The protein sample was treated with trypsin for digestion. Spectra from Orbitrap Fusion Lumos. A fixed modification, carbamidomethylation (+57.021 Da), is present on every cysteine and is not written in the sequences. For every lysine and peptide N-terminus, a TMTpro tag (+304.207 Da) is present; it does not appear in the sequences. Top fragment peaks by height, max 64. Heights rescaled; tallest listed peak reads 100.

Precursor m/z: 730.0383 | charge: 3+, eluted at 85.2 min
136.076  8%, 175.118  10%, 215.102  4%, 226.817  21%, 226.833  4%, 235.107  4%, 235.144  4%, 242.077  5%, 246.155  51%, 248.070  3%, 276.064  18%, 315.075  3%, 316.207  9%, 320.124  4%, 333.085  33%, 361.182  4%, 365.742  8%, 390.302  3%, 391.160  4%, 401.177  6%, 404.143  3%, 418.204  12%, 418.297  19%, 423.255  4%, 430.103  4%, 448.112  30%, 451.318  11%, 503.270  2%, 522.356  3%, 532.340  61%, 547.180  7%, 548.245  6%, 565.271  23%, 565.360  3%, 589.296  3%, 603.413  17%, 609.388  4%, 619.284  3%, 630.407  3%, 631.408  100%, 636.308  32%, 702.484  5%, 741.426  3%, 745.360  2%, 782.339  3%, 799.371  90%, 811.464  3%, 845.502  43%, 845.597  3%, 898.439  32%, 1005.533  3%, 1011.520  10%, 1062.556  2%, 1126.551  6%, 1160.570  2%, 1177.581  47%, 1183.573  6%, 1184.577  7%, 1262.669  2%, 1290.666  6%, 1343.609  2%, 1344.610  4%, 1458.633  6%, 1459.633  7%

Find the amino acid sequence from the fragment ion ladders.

The uncharged mass of the precursor at m/z 730.0383 (3+) is 2187.093 Da.

The y-ion series, read from the C-terminus, with a start of 19.018 (water plus a proton):
y1 175.118: +156.100 = R
y2 246.155: +71.037 = A
y3 361.182: +115.027 = D
y4 418.204: +57.022 = G
y5 565.271: +147.067 = F
y6 636.308: +71.037 = A
y7 799.371: +163.063 = Y
y8 898.439: +99.068 = V
y9 1011.520: +113.081 = L/I
y10 1126.551: +115.031 = D
y11 1183.573: +57.022 = G
y12 1343.609: +160.036 = C(+57.02)
y13 1458.633: +115.024 = D
Taking the last y ion from MH+ leaves 729.47 = an unread stretch

From a start of one proton (1.007), the b ions read from the N-terminal end:
b1 418.297: +417.290 = L/I with the terminal +304.21
b2 532.340: +114.043 = N
b3 631.408: +99.068 = V
b5 845.502: +214.094 = a gap that fits D + V (order open)
b6 1005.533: +160.031 = C(+57.02)
b7 1062.556: +57.023 = G
b8 1177.581: +115.025 = D
b9 1290.666: +113.085 = L/I

Across the two ladders, b 631.408 to the complement of y 1458.633: 99.07 = V

For the matched peptide, LNVVDCGDLVYAFGDAR, the calculated mass is 2187.095 Da. The ladders do not distinguish L from I.

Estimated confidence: 0.99
Annotation: y1 = 175.118, y2 = 246.155, y3 = 361.182, y4 = 418.204, y5 = 565.271, y6 = 636.308, y7 = 799.371, y8 = 898.439, y9 = 1011.520, y10 = 1126.551, y11 = 1183.573, y12 = 1343.609, y13 = 1458.633, b1 = 418.297, b2 = 532.340, b3 = 631.408, b5 = 845.502, b6 = 1005.533, b7 = 1062.556, b8 = 1177.581, b9 = 1290.666, y4-NH3 = 401.177, y5-NH3 = 548.245, y6-NH3 = 619.284, y7-NH3 = 782.339, a1 = 390.302, a3 = 603.413, a9 = 1262.669, int(VD) = 215.102, int(YA) = 235.107, int(DC-CO) = 248.070, int(DC) = 276.064, int(FGD) = 320.124, int(DCG) = 333.085, int(AFGD) = 391.160, int(DCGD) = 448.112, imm. Y = 136.076, y11+i = 1184.577, y13+i = 1459.633